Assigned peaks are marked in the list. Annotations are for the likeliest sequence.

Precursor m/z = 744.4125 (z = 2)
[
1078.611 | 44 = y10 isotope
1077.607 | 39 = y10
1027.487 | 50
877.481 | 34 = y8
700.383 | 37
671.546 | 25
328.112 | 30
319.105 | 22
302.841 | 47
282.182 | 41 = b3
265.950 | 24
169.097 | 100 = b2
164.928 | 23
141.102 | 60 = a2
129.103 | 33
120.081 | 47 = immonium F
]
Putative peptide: PALETVNGGFLITR 75%
Precursor neutral mass: 1486.810 Da

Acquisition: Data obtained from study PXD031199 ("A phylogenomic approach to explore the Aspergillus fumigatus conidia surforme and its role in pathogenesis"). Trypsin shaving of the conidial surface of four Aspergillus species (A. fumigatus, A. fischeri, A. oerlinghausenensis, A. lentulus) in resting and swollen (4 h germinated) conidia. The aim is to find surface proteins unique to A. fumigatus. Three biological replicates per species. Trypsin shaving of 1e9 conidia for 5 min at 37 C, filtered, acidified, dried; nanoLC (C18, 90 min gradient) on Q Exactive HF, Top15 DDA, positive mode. Experimental condition: material: conidial surface peptides (trypsin shaving); medium: potato dextrose agar. Protease for the digest: trypsin. Acquisition was done on Q Exactive HF.